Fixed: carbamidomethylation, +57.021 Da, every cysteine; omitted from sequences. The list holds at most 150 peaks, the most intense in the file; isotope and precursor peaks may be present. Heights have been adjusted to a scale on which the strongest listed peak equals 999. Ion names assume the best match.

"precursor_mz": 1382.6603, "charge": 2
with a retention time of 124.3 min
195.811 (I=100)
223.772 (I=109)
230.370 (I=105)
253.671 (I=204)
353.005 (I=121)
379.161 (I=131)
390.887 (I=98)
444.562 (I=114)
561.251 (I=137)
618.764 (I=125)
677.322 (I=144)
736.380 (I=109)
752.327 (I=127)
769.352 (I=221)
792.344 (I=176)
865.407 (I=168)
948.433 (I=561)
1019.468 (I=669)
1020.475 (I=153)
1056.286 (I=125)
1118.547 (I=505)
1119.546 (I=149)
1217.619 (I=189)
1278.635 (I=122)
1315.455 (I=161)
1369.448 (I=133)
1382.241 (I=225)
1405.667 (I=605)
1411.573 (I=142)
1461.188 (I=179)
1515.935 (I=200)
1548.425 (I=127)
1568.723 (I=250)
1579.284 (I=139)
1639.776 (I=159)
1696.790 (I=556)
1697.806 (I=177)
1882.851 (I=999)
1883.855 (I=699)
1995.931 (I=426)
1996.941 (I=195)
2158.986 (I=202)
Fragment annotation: y6 = 677.322; y7 +D = 792.344; y9 +GV = 948.433; y10 +A = 1019.468; y11 +V = 1118.547; y12 +V = 1217.619; y14 +GM = 1405.667; y15 +Y = 1568.723; y16 +A = 1639.776; y17 +G = 1696.790; y19 +GE = 1882.851; y20 +I = 1995.931; y21 +Y = 2158.986; b3 +YTN = 379.161; b6 +LNY = 769.352; b6-NH3 = 752.327; b7-NH3 = 865.407; y10 isotope = 1020.475; y11 isotope = 1119.546; y17 isotope = 1697.806; y19 isotope = 1883.855; y20 isotope = 1996.941
Ranking:
  YTNLNYIGEGAYGMVVAGVDNTTGER, fairly confident, 90%
Modified residues: none
Chemical formula: C119H182N32O42S
Theoretical neutral mass: 2763.2810 Da
Precursor error: +9.1 ppm
Share of listed intensity explained: 73%
Bonds covered: 14 of 25
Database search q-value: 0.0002
From protein: Mitogen-activated protein kinase (NEMVEDRAFT_v1g116697, A7SFQ0)

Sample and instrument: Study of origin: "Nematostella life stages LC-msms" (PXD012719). The specimen is from Nematostella vectensis. The protease here was trypsin. Instrument: Q Exactive (fragmentation by HCD).